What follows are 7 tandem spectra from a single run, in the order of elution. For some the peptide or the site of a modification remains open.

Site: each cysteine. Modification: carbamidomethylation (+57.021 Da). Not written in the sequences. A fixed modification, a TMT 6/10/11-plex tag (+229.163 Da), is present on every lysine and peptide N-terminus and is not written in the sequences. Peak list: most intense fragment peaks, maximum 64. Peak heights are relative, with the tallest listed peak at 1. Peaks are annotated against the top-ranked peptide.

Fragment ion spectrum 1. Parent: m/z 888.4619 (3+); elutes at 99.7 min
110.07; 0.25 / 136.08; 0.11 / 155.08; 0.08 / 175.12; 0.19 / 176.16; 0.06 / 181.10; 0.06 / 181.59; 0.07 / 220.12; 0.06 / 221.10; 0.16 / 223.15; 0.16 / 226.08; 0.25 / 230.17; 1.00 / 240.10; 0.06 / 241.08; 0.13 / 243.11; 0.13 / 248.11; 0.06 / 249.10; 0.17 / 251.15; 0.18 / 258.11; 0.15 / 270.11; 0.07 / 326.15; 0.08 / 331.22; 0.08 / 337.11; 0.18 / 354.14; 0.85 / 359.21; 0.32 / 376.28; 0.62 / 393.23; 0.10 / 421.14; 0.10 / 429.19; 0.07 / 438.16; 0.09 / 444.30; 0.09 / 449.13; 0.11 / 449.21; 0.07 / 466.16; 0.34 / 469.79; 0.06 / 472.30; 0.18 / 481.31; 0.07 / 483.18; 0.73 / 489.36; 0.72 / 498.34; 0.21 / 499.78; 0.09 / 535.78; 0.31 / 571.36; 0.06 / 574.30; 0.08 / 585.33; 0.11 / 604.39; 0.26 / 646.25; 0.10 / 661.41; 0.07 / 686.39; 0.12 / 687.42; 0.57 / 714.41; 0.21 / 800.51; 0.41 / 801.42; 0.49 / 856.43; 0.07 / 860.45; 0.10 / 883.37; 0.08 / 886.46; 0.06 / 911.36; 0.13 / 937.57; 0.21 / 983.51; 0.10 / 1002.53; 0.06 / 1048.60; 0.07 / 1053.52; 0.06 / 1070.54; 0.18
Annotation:
ion	m/z
y1 +R	175.12
y4 +PLI	498.34
y6 +SE	714.41
y8 +GD	886.46
y9 +P	983.51
b1 +T	331.22
b3 +QD	574.30
b8	1070.54
b8^2+	535.78
y4-NH3	481.31
b8-NH3	1053.52
tag ion	230.17
Ranked matches:
1. TQDRPGADAPSPGLSPGDSEPLIR via the M+1 peak (confidence 0.85)
Explained intensity: 21%; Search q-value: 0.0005; Order not shown by the fragments: Q2-D3, R4-D8, A9-S15, G17-D18, S19-E20, P21-I23

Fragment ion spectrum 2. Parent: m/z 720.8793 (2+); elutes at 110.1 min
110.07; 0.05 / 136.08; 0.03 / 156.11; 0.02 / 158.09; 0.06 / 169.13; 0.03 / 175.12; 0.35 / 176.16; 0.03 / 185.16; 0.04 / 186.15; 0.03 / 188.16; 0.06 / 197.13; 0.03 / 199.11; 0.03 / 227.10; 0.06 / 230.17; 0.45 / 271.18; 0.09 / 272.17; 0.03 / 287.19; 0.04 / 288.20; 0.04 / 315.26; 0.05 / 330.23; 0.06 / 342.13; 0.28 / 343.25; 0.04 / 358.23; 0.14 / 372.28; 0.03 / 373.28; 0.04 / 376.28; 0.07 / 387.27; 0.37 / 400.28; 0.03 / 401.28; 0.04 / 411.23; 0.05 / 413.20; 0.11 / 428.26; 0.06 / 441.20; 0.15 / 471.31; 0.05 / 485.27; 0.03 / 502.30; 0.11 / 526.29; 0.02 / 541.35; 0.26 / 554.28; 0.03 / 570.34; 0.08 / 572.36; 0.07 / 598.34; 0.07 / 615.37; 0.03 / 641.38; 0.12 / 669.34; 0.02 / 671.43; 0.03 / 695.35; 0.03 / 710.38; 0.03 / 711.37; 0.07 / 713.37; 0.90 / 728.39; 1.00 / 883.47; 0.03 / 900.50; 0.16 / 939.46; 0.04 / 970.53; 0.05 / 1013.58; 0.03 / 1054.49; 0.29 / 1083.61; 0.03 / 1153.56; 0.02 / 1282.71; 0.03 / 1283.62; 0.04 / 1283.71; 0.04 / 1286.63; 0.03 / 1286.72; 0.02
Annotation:
ion	m/z
y1 +R	175.12
y2 +I	288.20
y3 +V	387.27
y4 +D	502.30
y6 +PE	728.39
b1 +L	343.25
b4 +N(-nh3)GT	598.34
b5 +D	713.37
b7 +PE	939.46
b8 +D	1054.49
b9 +V	1153.56
y1-NH3	158.09
y2-NH3	271.18
y4-NH3	485.27
y6-H2O	710.38
y6-NH3	711.37
b5-H2O	695.35
a1	315.26
a4	570.34
internal-PE-CO	199.11
internal-PE	227.10
internal-DPE	342.13
internal-PEDV	441.20
internal-PEDVI	554.28
tag ion	230.17
Ranked matches:
1. LN(-nh3)GTDPEDVIR (confidence 0.70)

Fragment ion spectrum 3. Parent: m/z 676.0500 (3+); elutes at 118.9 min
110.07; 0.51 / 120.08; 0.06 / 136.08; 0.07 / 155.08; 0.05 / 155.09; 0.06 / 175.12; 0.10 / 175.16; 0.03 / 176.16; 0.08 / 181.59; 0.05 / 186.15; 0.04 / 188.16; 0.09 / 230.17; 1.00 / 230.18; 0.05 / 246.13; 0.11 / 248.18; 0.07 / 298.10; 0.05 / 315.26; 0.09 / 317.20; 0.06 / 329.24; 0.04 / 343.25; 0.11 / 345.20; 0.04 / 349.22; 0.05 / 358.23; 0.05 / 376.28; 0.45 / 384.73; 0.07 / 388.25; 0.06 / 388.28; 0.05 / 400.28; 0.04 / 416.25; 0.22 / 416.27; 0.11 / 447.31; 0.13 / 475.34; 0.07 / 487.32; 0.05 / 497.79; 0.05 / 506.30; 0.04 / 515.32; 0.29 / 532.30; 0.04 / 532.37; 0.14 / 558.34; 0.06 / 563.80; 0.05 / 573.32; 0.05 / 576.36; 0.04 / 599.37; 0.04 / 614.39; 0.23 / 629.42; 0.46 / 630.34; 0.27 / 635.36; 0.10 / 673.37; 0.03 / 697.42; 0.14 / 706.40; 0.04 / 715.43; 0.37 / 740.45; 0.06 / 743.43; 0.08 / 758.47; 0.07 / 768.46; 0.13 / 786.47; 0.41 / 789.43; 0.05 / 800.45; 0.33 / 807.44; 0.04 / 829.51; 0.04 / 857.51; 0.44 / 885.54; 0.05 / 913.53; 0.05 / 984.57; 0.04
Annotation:
ion	m/z
y1 +K	376.28
y2 +V	475.34
y3 +G	532.37
y4 +P	629.42
y5 +E	758.47
b1 +W	416.25
b2 +V	515.32
b3 +V	614.39
b4 +T	715.43
b5 +A	786.47
b6 +A	857.51
b7^2+ +H	497.79
y5-H2O	740.45
b4-H2O	697.42
b5-H2O	768.46
a1	388.25
a2	487.32
a6	829.51
internal-PG	155.08
internal-HC	298.10
H immonium	110.07
tag ion	230.17
Ranked matches:
1. WVVTAAHCIEPGVK via the M+1 peak (confidence 0.99)
Explained intensity: 63%; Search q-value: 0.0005; Order not shown by the fragments: C8-I9

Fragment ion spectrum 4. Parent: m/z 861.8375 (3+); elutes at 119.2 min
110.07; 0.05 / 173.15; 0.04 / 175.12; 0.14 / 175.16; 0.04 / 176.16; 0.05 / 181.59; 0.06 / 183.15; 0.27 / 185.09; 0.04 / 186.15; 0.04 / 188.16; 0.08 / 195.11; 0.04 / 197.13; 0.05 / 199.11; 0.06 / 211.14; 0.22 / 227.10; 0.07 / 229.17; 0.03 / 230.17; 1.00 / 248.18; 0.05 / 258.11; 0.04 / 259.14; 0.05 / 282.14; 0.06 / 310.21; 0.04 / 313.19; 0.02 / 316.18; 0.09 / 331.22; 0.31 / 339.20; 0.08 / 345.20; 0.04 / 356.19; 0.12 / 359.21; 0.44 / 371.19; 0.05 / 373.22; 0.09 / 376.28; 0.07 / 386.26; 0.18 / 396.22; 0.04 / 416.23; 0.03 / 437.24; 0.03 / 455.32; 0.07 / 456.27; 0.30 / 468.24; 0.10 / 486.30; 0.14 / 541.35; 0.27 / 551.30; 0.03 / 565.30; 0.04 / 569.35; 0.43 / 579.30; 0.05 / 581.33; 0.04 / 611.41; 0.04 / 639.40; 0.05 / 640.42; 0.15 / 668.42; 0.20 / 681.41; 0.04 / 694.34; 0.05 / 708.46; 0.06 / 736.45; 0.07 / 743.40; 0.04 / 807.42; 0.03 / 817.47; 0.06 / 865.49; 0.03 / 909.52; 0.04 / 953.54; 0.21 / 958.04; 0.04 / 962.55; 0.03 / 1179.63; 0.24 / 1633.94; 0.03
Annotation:
ion	m/z
y1 +R	175.12
y3 +PT	373.22
y4 +L	486.30
y6 +QE	743.40
y8 +PI	953.54
y10 +PE	1179.63
y12 +PK	1633.94
y12^2+	817.47
y14^2+ +PS	909.52
y15^2+ +P	958.04
b1 +E	359.21
b2 +P	456.27
b3 +L	569.35
b4 +V	668.42
y2-NH3	259.14
y3-NH3	356.19
a1	331.22
a3	541.35
a4	640.42
internal-PL-CO	183.15
internal-PS	185.09
internal-PP	195.11
internal-VP	197.13
internal-PT	199.11
internal-PL	211.14
internal-PE	227.10
internal-QE	258.11
internal-PPS	282.14
internal-PLV	310.21
internal-PIQ	339.20
internal-IQE	371.19
internal-PEPI	437.24
internal-PK	455.32
internal-EPIQ	468.24
internal-PEPIQ	565.30
internal-PIQEL	581.33
internal-PSPK	639.40
internal-PKPE	681.41
internal-PEPIQE	694.34
internal-PPSPK	736.45
internal-PSPKPE	865.49
tag ion	230.17
Ranked matches:
1. EPLVPPSPKPEPIQELPTR via the M+1 peak (confidence 0.99)
Explained intensity: 84%; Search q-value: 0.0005; Order not shown by the fragments: P6-S7, P8-K9, P10-E11, P12-I13, Q14-E15, P17-T18

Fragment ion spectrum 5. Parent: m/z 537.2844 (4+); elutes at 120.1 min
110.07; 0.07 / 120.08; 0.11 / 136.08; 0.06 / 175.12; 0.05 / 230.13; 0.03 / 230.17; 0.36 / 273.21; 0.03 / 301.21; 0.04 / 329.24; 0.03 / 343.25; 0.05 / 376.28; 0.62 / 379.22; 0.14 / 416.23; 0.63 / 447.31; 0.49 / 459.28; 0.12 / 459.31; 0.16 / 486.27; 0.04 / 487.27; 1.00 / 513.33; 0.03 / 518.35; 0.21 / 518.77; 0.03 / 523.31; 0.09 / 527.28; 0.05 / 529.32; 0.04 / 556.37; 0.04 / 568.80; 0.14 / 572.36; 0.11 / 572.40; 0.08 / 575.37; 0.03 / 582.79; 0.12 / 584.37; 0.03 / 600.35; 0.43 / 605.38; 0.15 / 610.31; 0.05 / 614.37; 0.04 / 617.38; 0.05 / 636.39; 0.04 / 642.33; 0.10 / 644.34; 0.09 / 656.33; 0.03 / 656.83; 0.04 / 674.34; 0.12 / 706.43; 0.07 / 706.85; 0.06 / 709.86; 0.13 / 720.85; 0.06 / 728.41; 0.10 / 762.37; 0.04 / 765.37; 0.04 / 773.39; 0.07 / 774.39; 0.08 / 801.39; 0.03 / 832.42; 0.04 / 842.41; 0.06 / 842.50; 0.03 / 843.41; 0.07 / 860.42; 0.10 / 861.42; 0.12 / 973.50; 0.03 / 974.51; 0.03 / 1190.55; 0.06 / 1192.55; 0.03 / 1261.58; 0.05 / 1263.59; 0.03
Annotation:
ion	m/z
y1 +K	376.28
y2 +A	447.31
y3 +A	518.35
y4 +S	605.38
y5 +T	706.43
y9^2+	610.31
y11^2+ +GA	674.34
y12^2+ +A	709.86
b1 +A	301.21
b2 +D	416.23
b3 +A	487.27
b4 +L	600.35
b5 +Q	728.41
y13-NH3^2+	765.37
a1	273.21
a3	459.28
a4	572.36
F immonium	120.08
tag ion	230.17
Ranked matches:
1. ADALQAGASQFETSAAK + a sodium ion in place of a proton (+21.982 Da) (site open) (confidence 0.90)

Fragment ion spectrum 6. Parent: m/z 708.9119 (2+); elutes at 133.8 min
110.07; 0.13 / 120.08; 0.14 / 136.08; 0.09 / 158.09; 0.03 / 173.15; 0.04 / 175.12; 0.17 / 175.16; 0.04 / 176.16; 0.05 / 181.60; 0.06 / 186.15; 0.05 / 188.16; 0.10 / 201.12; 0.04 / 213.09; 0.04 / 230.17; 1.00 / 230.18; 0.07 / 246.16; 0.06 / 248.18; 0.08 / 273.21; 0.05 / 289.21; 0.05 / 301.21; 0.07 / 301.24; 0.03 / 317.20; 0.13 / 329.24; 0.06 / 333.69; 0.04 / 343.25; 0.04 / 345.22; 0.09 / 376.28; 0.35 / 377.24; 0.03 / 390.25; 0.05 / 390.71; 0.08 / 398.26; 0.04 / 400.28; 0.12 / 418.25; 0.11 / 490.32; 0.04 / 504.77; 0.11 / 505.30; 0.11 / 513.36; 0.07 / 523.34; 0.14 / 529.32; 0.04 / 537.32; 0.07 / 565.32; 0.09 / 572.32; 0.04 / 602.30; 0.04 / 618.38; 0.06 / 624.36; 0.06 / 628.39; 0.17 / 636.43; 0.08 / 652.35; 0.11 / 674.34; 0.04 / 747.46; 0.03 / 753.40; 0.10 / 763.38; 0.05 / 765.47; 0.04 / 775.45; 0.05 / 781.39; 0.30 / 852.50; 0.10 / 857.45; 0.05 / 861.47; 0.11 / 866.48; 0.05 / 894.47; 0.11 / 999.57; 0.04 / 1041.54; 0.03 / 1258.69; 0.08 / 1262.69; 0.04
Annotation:
ion	m/z
y1 +K	376.28
y2 +F	523.34
y3 +L	636.43
y4 +E	765.47
y5 +S	852.50
y6 +F	999.57
b1 +S	317.20
b2 +T	418.25
b3 +F	565.32
b4 +S	652.35
b5 +E	781.39
b6 +L	894.47
b7 +F	1041.54
y4-H2O	747.46
b5-H2O	763.38
a1	289.21
a2	390.25
a3	537.32
a4	624.36
a5	753.40
a6	866.48
F immonium	120.08
tag ion	230.17
Ranked matches:
1. STFSELFK (confidence 0.95)
Explained intensity: 54%; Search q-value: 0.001; Order not shown by the fragments: none

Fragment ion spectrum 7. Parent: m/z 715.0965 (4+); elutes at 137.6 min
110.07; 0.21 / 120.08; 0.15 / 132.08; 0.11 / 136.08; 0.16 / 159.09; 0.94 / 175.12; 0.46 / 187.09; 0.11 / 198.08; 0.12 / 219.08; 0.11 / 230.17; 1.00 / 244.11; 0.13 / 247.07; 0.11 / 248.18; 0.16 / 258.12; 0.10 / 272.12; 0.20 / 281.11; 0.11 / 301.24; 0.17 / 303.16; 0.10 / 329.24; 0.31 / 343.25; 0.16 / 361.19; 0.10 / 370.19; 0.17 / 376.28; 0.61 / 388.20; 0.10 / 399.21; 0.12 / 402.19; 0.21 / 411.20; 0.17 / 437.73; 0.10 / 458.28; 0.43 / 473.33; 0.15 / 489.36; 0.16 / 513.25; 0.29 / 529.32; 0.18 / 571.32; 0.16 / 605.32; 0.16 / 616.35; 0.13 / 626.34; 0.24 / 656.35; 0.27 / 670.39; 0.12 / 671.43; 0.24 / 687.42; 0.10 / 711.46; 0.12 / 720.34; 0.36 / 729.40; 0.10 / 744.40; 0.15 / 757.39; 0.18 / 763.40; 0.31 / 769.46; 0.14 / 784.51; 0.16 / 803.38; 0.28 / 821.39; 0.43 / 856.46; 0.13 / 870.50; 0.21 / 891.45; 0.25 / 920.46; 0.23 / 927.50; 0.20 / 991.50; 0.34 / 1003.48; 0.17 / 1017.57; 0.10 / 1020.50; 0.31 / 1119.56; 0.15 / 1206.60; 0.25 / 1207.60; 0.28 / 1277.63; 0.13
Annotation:
ion	m/z
y1 +R	175.12
y3 +SH	399.21
y4 +N	513.25
y5 +I	626.34
y6 +H	763.40
y7 +Q	891.45
y8 +E	1020.50
y9 +V	1119.56
y10 +S	1206.60
y11 +A	1277.63
b1 +V	329.24
b2 +E	458.28
b3 +M(ox)	605.32
b4 +D	720.34
b5 +T	821.39
b6 +V	920.46
b7 +A	991.50
y8-NH3	1003.48
b4-CH4SO	656.35
b5-CH4SO	757.39
b5-H2O	803.38
b6-CH4SO	856.46
b7-CH4SO	927.50
a1	301.24
internal-DM-CO	219.08
internal-WG	244.11
internal-DM	247.07
internal-AW	258.12
internal-GVD	272.12
H immonium	110.07
W immonium	159.09
tag ion	230.17
y10 isotope	1207.60
Ranked matches:
1. VEM(ox)DTVAWGVDMASVEQHINSHR via the M+1 peak (confidence 0.99)
Explained intensity: 65%; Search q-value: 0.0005; Order not shown by the fragments: W8-M12, S21-H22

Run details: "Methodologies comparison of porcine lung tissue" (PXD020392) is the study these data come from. The sample was sourced from Sus scrofa domesticus. Sample conditions: material: lung tissue; tmt mix: control and hydrogen sulfide inhalation lung samples; fraction: fraction 4. Digestion: trypsin. The instrument was Orbitrap Fusion Lumos, and the fragmentation method was HCD.